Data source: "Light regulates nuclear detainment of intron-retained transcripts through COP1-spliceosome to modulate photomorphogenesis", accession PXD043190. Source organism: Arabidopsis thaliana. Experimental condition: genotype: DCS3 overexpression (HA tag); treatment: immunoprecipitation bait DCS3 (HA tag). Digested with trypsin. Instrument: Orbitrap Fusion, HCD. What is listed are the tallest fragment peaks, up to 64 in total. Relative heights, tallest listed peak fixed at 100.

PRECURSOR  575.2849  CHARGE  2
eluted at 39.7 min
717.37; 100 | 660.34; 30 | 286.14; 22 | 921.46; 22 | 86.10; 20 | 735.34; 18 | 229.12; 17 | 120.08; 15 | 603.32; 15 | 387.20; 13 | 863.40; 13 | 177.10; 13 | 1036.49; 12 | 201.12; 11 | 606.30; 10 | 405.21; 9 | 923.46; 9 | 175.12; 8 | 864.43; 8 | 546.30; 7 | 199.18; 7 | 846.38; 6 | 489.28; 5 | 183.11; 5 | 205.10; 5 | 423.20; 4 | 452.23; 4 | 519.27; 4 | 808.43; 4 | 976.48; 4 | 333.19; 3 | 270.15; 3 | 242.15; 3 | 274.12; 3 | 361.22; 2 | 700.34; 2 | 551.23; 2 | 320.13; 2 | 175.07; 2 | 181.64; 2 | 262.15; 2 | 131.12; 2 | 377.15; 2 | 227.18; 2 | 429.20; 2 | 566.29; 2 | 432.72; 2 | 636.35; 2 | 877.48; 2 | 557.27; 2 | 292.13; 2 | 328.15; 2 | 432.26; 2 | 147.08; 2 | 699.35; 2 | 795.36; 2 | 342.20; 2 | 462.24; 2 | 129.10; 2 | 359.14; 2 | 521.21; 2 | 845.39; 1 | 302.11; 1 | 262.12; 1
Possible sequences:
- LDGFGGGGGASVR 0.99
Elemental formula: C48H76N16O17
Share of listed intensity explained: 68%
Neutral mass: 1148.555 Da
Stretches of unproven order: S11-V12
Ion assignments:
86.10 immonium L/I
120.08 immonium F
175.12 y1+
177.10 internal GF-CO
201.12 a2+
205.10 internal GF
229.12 b2+
262.12 internal GFG
286.14 b3+
320.13 internal DGF
361.22 y3+
377.15 internal DGFG
432.26 y4+
432.72 y10++
452.23 y11-H2O++
489.28 y5+
546.30 y6+
603.32 y7+
660.34 y8+
699.35 y9-H2O+
700.34 y9-NH3+
717.37 y9+
864.43 y10+
921.46 y11+
1036.49 y12+